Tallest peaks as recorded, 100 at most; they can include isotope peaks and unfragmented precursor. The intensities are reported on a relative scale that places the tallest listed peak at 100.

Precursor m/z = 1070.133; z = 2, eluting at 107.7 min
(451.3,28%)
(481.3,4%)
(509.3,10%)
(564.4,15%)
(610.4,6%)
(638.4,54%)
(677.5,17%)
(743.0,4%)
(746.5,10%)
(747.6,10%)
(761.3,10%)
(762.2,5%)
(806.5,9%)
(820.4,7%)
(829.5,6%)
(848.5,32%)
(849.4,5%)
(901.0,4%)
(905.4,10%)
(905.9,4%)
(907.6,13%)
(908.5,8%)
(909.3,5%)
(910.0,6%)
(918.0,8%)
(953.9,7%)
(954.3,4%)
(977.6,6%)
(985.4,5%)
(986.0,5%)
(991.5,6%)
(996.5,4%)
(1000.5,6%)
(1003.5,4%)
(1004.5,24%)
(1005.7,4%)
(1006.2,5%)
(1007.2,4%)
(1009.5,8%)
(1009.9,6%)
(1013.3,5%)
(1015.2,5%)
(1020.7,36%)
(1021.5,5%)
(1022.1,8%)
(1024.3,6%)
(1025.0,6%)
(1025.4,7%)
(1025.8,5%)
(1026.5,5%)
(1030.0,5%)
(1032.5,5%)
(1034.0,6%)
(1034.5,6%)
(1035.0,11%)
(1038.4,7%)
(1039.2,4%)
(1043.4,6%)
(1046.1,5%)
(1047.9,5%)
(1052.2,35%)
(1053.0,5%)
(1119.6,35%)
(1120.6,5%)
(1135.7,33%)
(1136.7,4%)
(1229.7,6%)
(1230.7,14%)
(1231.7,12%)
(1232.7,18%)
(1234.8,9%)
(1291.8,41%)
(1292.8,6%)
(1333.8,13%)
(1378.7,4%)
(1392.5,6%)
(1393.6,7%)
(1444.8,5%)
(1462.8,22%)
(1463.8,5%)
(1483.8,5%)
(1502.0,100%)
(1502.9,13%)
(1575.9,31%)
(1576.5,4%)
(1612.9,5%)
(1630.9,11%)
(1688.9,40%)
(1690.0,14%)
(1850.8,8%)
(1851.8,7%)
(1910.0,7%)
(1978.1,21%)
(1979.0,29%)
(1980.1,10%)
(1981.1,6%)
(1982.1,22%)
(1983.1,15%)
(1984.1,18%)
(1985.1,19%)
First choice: [TMTpro]-GFEPIGVDLTELLK[TMTpro]
Certainty: very strong
Chemical formula: C87[13C]14H165N17[15N]4O28; Calculated mass: 2138.2484 Da; Intensity explained: 58%; From protein: NG,NG-dimethylarginine dimethylaminohydrolase 1 (KY5_4570, A0A291QDC9); Location: 252-265; Species: Streptomyces formicae; Neutral mass: 2138.251 Da
Matched peaks: y1 at 451.3 | a2 at 481.3 | b2 at 509.3 | y2 at 564.4 | a3 at 610.4 | b3 at 638.4 | y3 at 677.5 | y4 at 806.5 | a5 at 820.4 | b5 at 848.5 | b5 iso1 at 849.4 | b6 at 905.4 | y5 at 907.6 | y5 iso1 at 908.5 | b7 at 1004.5 | b7 iso1 at 1005.7 | y6 at 1020.7 | b8 at 1119.6 | b8 iso1 at 1120.6 | y7 at 1135.7 | y7 iso1 at 1136.7 | b9 at 1232.7 | y8 at 1234.8 | y9 at 1291.8 | y9 iso1 at 1292.8 | b10 at 1333.8 | b11-H2O at 1444.8 | b11 at 1462.8 | b11 iso1 at 1463.8 | y11-H2O at 1483.8 | y11 at 1502.0 | y11 iso1 at 1502.9 | b12 at 1575.9 | y12-H2O at 1612.9 | y12 at 1630.9 | b13 at 1688.9 | b13 iso1 at 1690.0

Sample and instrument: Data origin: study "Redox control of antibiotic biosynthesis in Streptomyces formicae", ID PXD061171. In terms of species, the sample is from Streptomyces formicae. Sample conditions: material: whole-cell biomass; medium: SFM agar; time: 5 days growth. The protein sample was treated with trypsin for digestion. These are CID spectra acquired on Orbitrap Eclipse. Low-resolution MS/MS; allow 0.5 m/z on fragment masses.